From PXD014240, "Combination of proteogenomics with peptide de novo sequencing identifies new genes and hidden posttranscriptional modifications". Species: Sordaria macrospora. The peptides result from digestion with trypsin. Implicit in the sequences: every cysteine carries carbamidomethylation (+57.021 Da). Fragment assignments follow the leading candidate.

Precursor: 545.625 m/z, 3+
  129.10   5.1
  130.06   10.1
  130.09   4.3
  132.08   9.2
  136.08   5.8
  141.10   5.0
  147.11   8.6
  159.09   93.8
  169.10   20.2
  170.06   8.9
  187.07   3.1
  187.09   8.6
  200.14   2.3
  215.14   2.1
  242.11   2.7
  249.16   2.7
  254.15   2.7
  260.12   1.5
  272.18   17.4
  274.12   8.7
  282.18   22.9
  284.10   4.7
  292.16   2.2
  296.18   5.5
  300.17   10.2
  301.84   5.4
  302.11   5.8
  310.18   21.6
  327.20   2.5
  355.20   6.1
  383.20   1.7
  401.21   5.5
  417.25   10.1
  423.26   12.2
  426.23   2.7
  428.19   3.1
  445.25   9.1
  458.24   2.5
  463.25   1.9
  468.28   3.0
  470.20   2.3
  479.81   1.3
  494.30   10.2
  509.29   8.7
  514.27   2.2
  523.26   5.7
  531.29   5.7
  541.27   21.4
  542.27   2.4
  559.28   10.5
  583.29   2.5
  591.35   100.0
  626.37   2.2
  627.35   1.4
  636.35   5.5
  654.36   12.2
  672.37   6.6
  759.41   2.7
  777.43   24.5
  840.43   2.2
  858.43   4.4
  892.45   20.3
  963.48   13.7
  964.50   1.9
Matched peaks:
- y(1)-H2O, 129.10
- y(1)-NH3, 130.09
- imm. Y, 136.08
- internal-PA-CO, 141.10
- y(1), 147.11
- imm. W, 159.09
- internal-PA, 169.10
- internal-AD, 187.07
- internal-LT, 215.14
- internal-TGT-H2O, 242.11
- internal-TGT, 260.12
- a(2), 272.18
- internal-DW-CO, 274.12
- internal-PAL, 282.18
- y(2)-H2O, 292.16
- y(5)++, 296.18
- b(2), 300.17
- internal-DW, 302.11
- y(2), 310.18
- b(3)-H2O, 383.20
- b(3), 401.21
- y(3), 423.26
- internal-PALY, 445.25
- b(4), 458.24
- internal-ADWP, 470.20
- y(4), 494.30
- a(5), 531.29
- b(5)-H2O, 541.27
- b(5), 559.28
- y(5), 591.35
- b(6)-H2O, 654.36
- b(6), 672.37
- y(6), 777.43
- b(8)-H2O, 840.43
- b(8), 858.43
- y(7), 892.45
- y(8), 963.48
Call: WLTGTIADWPALYK
Confidence: almost certain
Alternatives: none
Modified residues: none | Molecular formula: C80H115N17O20 | Theoretical neutral mass: 1633.8504 Da | Explained intensity: 81% | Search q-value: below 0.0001 | Observed mass: 1633.853 Da